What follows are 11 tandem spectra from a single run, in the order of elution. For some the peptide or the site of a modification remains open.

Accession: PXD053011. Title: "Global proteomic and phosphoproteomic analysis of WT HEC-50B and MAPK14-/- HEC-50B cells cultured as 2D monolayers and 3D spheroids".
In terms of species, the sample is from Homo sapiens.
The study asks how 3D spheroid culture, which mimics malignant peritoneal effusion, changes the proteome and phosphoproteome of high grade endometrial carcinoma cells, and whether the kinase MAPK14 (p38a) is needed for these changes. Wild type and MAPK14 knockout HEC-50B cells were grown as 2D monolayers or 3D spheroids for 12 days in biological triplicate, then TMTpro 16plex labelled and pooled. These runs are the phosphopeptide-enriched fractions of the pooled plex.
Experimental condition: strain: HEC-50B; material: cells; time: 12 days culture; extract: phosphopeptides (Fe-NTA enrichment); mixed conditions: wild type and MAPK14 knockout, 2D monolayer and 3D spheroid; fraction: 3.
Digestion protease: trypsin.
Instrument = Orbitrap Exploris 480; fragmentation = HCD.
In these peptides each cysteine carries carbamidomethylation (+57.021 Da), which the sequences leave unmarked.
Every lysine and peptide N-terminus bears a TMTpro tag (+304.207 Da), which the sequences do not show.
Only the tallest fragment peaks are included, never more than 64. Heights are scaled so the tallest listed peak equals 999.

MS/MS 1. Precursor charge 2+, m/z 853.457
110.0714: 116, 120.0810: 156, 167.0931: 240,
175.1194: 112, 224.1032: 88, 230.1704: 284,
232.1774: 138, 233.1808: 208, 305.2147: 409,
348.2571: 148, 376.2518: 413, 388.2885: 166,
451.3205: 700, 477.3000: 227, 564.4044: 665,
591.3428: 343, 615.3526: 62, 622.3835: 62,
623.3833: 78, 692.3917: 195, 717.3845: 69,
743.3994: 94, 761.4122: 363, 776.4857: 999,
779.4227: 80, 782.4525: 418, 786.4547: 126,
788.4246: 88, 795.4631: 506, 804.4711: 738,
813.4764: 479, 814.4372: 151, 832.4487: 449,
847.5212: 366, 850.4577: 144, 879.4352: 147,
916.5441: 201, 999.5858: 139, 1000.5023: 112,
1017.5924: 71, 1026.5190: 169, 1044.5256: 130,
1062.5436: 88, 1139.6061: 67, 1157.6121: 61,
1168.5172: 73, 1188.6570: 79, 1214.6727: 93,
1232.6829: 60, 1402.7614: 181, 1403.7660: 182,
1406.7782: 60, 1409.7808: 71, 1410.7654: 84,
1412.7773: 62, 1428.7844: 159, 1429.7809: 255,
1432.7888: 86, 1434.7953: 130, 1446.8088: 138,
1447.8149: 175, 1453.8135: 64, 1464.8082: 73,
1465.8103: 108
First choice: ATNTS[+79.9663]APDLK (confidence 99%)
Mods: phosphorylation on S5
Labelled peaks:
  451.3205 y1
  564.4044 y2
  776.4857 y4
  847.5212 y5
  376.2518 b1
  477.3000 b2
  591.3428 b3
  692.3917 b4
  916.5441 y6-H3PO4
  1017.5924 y7-H3PO4
  1232.6829 y9-H3PO4
  761.4122 b5-H3PO4
  832.4487 b6-H3PO4
  1044.5256 b8-H3PO4
  1157.6121 b9-H3PO4
  348.2571 a1
  804.4711 precursor-H3PO4++
  305.2147 whole tag

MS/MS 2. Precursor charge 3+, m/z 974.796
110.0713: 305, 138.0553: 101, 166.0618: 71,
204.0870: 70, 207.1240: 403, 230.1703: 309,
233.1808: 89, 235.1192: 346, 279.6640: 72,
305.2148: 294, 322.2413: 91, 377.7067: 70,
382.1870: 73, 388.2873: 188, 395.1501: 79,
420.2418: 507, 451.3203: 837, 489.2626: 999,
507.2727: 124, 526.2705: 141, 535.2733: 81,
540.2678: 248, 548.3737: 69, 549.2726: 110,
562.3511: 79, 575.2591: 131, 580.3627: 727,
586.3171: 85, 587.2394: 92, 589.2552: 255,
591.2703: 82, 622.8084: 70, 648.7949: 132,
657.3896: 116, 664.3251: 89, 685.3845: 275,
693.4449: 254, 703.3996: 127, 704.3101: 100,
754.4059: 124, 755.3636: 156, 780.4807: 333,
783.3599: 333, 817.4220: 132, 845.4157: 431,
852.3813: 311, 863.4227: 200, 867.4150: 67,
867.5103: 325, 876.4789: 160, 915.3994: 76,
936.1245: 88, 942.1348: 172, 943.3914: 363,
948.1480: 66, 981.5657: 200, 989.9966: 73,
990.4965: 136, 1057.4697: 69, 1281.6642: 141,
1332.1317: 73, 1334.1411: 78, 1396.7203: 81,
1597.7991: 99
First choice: DS[+79.9663]PVCPHFTTNGNENSSIEK via the M+1 peak (confidence 99%)
Mods: phosphorylation on S2
Labelled peaks:
  451.3203 y1
  580.3627 y2
  693.4449 y3
  780.4807 y4
  867.5103 y5
  1281.6642 y9
  1597.7991 y12
  989.9966 y15++
  420.2418 b1
  587.2394 b2
  783.3599 b4
  943.3914 b5
  589.2552 b7++
  562.3511 y2-H2O
  489.2626 b2-H3PO4
  586.3171 b3-H3PO4
  685.3845 b4-H3PO4
  845.4157 b5-H3PO4
  540.2678 b7-H3PO4++
  664.3251 b9-H3PO4++
  704.3101 b9-H2O++
  755.3636 a4
  915.3994 a5
  207.1240 PH-CO internal
  235.1192 PH internal
  382.1870 PHF internal
  395.1501 CPH internal
  591.2703 PVCPH internal
  110.0713 imm(H)
  305.2148 whole tag
  990.4965 y15++ 13C

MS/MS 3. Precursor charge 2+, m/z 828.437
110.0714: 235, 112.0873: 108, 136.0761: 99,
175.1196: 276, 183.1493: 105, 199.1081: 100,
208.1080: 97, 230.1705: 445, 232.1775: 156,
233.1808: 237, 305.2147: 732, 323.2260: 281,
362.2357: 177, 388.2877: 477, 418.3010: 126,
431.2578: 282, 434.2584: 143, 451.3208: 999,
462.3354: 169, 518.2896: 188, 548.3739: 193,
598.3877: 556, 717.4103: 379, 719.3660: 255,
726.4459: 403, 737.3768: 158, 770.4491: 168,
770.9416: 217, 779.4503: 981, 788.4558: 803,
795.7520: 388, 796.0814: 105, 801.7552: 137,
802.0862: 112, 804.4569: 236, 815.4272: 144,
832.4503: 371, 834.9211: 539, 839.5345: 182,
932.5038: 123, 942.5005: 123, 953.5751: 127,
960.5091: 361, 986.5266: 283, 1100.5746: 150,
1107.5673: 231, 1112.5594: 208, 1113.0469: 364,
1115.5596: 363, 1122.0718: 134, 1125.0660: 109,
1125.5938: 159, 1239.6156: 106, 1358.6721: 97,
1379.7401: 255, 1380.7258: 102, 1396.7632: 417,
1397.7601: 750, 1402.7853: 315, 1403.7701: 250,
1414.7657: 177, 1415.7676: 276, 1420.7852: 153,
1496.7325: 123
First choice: GS[+79.9663]SSNLQFK (confidence 75%); or GSS[+79.9663]SNLQFK (confidence 15%); or GSSS[+79.9663]NLQFK (confidence 10%)
The peaks do not settle the modification site.
Labelled peaks (top candidate):
  451.3208 y1
  598.3877 y2
  726.4459 y3
  839.5345 y4
  953.5751 y5
  362.2357 b1
  431.2578 b2-H3PO4
  518.2896 b3-H3PO4
  719.3660 b5-H3PO4
  832.4503 b6-H3PO4
  960.5091 b7-H3PO4
  1107.5673 b8-H3PO4
  779.4503 precursor-H3PO4++
  305.2147 whole tag

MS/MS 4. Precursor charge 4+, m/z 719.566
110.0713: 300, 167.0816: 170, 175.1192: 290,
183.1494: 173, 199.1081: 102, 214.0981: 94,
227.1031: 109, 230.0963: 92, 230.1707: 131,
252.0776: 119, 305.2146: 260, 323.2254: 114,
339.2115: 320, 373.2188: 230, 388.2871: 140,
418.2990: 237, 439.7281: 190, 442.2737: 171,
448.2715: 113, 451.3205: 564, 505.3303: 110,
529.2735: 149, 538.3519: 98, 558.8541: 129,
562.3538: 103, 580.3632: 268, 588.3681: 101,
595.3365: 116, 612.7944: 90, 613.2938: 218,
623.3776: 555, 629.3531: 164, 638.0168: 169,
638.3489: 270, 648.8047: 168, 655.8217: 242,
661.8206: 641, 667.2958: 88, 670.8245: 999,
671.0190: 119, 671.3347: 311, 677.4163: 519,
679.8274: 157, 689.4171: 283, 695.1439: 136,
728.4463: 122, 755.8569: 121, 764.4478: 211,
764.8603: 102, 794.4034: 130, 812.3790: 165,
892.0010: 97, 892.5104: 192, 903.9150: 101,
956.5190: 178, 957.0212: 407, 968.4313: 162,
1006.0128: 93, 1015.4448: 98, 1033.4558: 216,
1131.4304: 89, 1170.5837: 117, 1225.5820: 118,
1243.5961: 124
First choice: LSTT[+79.9663]PS[+79.9663]PTSS[+79.9663]LHEDGVEDFRR (confidence 15%); or LSTT[+79.9663]PS[+79.9663]PTS[+79.9663]SLHEDGVEDFRR (confidence 15%); or LST[+79.9663]TPS[+79.9663]PTSS[+79.9663]LHEDGVEDFRR (confidence 10%); or LST[+79.9663]TPS[+79.9663]PTS[+79.9663]SLHEDGVEDFRR (confidence 5%)
The peaks do not settle the modification site.
Labelled peaks (top candidate):
  175.1192 y1
  439.7281 y7++
  418.2990 b1
  505.3303 b2
  764.8603 y13-H3PO4++
  588.3681 b3-H2O
  689.4171 b4-H3PO4
  110.0713 imm(H)
  305.2146 whole tag

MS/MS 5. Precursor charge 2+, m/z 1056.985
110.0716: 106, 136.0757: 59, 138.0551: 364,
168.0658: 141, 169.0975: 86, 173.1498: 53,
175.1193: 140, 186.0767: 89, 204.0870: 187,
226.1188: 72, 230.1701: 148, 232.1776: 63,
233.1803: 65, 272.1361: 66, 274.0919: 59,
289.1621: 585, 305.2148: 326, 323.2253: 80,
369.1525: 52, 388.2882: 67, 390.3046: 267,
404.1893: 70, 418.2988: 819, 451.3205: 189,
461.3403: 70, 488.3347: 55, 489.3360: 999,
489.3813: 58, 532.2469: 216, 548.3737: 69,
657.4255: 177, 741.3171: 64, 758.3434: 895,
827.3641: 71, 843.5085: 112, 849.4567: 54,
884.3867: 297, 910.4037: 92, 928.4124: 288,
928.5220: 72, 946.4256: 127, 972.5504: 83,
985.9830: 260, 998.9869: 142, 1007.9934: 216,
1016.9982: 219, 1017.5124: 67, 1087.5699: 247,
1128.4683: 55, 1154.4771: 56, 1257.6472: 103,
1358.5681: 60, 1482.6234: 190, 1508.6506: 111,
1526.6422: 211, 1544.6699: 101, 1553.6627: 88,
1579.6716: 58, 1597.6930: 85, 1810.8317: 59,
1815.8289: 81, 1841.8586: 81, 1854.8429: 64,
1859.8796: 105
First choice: LAPAWEDTS[+79.9663]PEQDNR (confidence 98%)
Mods: phosphorylation on S9
Labelled peaks:
  175.1193 y1
  289.1621 y2
  404.1893 y3
  532.2469 y4
  758.3434 y6
  418.2988 b1
  489.3360 b2
  657.4255 b4
  843.5085 b5
  972.5504 b6
  1087.5699 b7
  272.1361 y2-NH3
  741.3171 y6-NH3
  827.3641 y7-H3PO4
  928.4124 y8-H3PO4
  1358.5681 y11-H3PO4
  1526.6422 y13-H3PO4
  1597.6930 y14-H3PO4
  1257.6472 b9-H3PO4
  390.3046 a1
  461.3403 a2
  1007.9934 precursor-H3PO4++
  169.0975 AP internal
  305.2148 whole tag

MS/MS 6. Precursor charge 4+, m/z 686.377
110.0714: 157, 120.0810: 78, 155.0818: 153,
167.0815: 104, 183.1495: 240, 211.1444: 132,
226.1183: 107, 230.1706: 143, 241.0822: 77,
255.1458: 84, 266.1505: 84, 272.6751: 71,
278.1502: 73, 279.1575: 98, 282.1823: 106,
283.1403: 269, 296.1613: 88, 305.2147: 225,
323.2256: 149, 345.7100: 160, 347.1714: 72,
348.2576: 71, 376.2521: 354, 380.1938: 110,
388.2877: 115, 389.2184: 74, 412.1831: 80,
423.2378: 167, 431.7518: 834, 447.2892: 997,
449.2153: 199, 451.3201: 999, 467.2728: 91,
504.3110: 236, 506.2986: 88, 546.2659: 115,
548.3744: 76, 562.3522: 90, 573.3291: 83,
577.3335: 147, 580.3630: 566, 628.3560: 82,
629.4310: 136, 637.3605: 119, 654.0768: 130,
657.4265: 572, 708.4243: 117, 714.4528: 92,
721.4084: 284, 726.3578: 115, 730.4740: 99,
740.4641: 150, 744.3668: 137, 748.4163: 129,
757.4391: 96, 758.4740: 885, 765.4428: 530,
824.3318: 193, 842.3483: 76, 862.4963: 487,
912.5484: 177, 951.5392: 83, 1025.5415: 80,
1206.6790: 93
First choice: AAPLTPGPQS[+79.9663]PPTPLAPGQEK (confidence 75%); or AAPLTPGPQSPPT[+79.9663]PLAPGQEK (confidence 25%)
The peaks do not settle the modification site.
Labelled peaks (top candidate):
  451.3201 y1
  580.3630 y2
  708.4243 y3
  765.4428 y4
  862.4963 y5
  431.7518 y5++
  467.2728 y6++
  376.2521 b1
  447.2892 b2
  657.4265 b4
  758.4740 b5
  912.5484 b7
  562.3522 y2-H2O
  345.7100 y3-H2O++
  748.4163 y4-NH3
  423.2378 y5-NH3++
  740.4641 b5-H2O
  1206.6790 b10-H3PO4
  348.2576 a1
  629.4310 a4
  730.4740 a5
  155.0818 PG internal
  183.1495 PL-CO internal
  211.1444 PL internal
  226.1183 PQ internal
  278.1502 PPT-H2O internal
  282.1823 APL internal
  283.1403 GPQ internal
  296.1613 PPT internal
  380.1938 PGPQ internal
  412.1831 PGQE internal
  506.2986 PPTPL internal
  577.3335 PPTPLA internal
  305.2147 whole tag

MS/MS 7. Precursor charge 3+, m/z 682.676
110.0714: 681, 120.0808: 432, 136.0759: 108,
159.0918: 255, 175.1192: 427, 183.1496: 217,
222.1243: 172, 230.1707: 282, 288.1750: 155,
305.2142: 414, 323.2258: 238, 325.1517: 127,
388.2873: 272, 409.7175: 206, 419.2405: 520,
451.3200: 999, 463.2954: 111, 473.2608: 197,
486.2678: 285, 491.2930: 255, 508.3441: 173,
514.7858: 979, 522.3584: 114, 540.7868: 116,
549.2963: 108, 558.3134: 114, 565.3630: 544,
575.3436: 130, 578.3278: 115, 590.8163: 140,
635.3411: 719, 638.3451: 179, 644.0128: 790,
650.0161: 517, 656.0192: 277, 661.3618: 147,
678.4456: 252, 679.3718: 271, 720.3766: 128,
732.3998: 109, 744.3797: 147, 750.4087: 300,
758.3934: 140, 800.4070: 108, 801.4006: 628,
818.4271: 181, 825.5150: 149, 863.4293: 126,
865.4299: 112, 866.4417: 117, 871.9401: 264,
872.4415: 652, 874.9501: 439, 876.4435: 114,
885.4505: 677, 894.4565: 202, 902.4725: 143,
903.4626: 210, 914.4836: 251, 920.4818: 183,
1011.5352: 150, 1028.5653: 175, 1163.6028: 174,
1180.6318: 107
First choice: WSTATS[+79.9663]PLGGERPFR (confidence 98%)
Mods: phosphorylation on S6
Labelled peaks:
  175.1192 y1
  419.2405 y3
  575.3436 y4
  288.1750 y4++
  818.4271 y7
  409.7175 y7++
  1028.5653 y9
  514.7858 y9++
  491.2930 b1
  578.3278 b2
  679.3718 b3
  750.4087 b4
  558.3134 y4-NH3
  744.3797 y6-NH3
  801.4006 y7-NH3
  914.4836 y8-NH3
  1011.5352 y9-NH3
  549.2963 y10-H3PO4++
  635.3411 y12-H3PO4++
  661.3618 b3-H2O
  732.3998 b4-H2O
  920.4818 b6-H3PO4
  463.2954 a1
  650.0161 precursor-H3PO4+++
  120.0808 imm(F)
  159.0918 imm(W)
  305.2142 whole tag

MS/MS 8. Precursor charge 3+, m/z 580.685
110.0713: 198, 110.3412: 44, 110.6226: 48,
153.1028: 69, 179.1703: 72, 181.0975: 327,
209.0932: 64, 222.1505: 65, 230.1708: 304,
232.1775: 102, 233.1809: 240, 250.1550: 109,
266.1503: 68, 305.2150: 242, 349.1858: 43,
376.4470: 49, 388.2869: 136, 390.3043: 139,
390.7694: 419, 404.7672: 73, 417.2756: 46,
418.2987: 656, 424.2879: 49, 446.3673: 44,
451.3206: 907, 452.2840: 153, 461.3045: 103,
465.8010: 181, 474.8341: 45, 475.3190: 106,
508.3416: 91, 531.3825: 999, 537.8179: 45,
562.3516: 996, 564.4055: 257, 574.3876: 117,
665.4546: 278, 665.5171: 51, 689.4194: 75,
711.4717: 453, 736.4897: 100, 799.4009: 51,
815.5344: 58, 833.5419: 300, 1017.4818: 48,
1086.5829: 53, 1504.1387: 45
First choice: ILPT[+79.9663]PPATLK via the M+1 peak (confidence 99%)
Mods: phosphorylation on T4
Labelled peaks:
  451.3206 y1
  564.4055 y2
  665.4546 y3
  736.4897 y4
  833.5419 y5
  417.2756 y5++
  465.8010 y6++
  418.2987 b1
  531.3825 b2
  815.5344 y5-H2O
  711.4717 b4-H3PO4
  390.3043 a1
  266.1503 PPA internal
  305.2150 whole tag

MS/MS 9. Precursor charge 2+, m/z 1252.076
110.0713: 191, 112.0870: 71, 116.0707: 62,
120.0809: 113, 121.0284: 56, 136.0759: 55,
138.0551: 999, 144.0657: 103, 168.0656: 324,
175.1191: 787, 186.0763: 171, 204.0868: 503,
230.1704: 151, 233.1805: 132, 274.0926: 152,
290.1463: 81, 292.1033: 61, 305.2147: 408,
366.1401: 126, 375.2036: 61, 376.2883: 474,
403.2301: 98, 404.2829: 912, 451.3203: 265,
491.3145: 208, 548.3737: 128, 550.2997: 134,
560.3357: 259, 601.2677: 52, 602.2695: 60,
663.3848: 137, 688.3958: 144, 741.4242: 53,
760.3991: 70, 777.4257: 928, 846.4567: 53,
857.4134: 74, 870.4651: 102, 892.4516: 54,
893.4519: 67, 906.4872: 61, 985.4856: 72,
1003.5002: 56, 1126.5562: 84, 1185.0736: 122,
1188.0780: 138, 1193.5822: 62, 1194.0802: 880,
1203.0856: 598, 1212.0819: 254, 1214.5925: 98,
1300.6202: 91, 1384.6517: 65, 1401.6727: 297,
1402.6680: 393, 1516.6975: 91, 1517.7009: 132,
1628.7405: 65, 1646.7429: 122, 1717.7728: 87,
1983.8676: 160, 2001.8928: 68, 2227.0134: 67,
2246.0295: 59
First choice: VSS[+79.9663]QAEDTSSSFDNLFIDR via the M+1 peak (confidence 99%)
Mods: phosphorylation on S3
Labelled peaks:
  175.1191 y1
  290.1463 y2
  403.2301 y3
  550.2997 y4
  663.3848 y5
  777.4257 y6
  892.4516 y7
  1126.5562 y9
  1300.6202 y11
  1401.6727 y12
  1516.6975 y13
  404.2829 b1
  491.3145 b2
  857.4134 b5
  760.3991 y6-NH3
  1384.6517 y12-NH3
  560.3357 b3-H3PO4
  688.3958 b4-H3PO4
  1003.5002 b7-H3PO4
  376.2883 a1
  375.2036 NLF internal
  112.0870 imm(R-NH3)
  120.0809 imm(F)
  305.2147 whole tag
  893.4519 y7 13C
  1402.6680 y12 13C
  1517.7009 y13 13C

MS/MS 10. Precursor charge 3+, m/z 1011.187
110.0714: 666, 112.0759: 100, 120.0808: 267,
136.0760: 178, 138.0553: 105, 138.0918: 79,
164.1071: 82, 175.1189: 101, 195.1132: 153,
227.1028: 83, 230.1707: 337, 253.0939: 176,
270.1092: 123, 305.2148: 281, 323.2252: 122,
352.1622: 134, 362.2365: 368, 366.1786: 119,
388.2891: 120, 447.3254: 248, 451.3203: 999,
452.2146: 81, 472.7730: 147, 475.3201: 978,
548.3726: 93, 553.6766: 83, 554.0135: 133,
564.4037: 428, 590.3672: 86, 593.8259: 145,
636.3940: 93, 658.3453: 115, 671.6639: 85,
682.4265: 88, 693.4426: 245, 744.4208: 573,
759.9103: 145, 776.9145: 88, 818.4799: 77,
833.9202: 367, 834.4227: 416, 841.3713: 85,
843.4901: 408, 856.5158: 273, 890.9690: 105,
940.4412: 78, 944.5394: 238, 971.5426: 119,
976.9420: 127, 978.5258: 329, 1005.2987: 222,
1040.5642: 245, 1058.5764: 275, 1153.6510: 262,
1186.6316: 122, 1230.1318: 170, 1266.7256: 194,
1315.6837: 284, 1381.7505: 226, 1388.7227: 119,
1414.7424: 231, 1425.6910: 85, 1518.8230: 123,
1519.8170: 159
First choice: GLPGDVTNQEVHDLLS[+79.9663]DYELK via the M+1 peak (confidence 99%)
Mods: phosphorylation on S16
Labelled peaks:
  451.3203 y1
  564.4037 y2
  693.4426 y3
  856.5158 y4
  971.5426 y5
  362.2365 b1
  475.3201 b2
  744.4208 b5
  843.4901 b6
  944.5394 b7
  1058.5764 b8
  1186.6316 b9
  1315.6837 b10
  1414.7424 b11
  833.9202 b13++
  1153.6510 y7-H3PO4
  1266.7256 y8-H3PO4
  1381.7505 y9-H3PO4
  1518.8230 y10-H3PO4
  759.9103 y10-H3PO4++
  1040.5642 b8-H2O
  447.3254 a2
  253.0939 HD internal
  270.1092 PGD internal
  352.1622 VHD internal
  366.1786 EVH internal
  110.0714 imm(H)
  136.0760 imm(Y)
  305.2148 whole tag
  834.4227 b13++ 13C
  1519.8170 y10-H3PO4 13C

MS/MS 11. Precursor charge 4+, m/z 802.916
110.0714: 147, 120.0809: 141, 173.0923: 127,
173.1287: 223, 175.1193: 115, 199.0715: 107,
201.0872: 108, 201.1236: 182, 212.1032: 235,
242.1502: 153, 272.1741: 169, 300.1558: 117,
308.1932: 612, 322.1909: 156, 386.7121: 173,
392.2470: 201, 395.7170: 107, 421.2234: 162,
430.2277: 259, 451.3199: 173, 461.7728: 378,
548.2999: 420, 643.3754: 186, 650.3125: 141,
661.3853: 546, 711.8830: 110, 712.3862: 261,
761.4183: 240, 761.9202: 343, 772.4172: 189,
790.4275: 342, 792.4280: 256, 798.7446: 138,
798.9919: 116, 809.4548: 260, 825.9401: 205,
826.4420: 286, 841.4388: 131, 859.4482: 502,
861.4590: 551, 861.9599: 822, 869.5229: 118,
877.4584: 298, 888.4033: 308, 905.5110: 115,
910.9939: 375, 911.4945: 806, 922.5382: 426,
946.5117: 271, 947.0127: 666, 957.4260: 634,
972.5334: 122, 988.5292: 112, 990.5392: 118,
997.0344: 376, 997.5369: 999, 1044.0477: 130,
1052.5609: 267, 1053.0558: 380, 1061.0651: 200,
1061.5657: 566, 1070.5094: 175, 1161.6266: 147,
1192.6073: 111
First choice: SS[+79.9663]SLESLQTAVAEVTLNGDIPFHRPR (confidence 50%); or SSS[+79.9663]LESLQTAVAEVTLNGDIPFHRPR (confidence 45%)
The peaks do not settle the modification site.
Labelled peaks (top candidate):
  175.1193 y1
  272.1741 y2
  809.4548 y6
  922.5382 y7
  461.7728 y7++
  711.8830 y12++
  761.4183 y13++
  825.9401 y14++
  861.4590 y15++
  910.9939 y16++
  946.5117 y17++
  997.0344 y18++
  1061.0651 y19++
  392.2470 b1
  888.4033 b5
  792.4280 y6-NH3
  905.5110 y7-NH3
  988.5292 y18-NH3++
  1052.5609 y19-NH3++
  548.2999 b3-H3PO4
  661.3853 b4-H3PO4
  790.4275 b5-H3PO4
  877.4584 b6-H3PO4
  957.4260 b6-H2O
  990.5392 b7-H3PO4
  1070.5094 b7-H2O
  173.0923 TA internal
  173.1287 SL-CO internal
  201.0872 AE internal
  201.1236 SL internal
  242.1502 LQ internal
  300.1558 VAE internal
  430.2277 SLQT internal
  110.0714 imm(H)
  120.0809 imm(F)
  761.9202 y13++ 13C
  826.4420 y14++ 13C
  861.9599 y15++ 13C
  911.4945 y16++ 13C
  1053.0558 y19-NH3++ 13C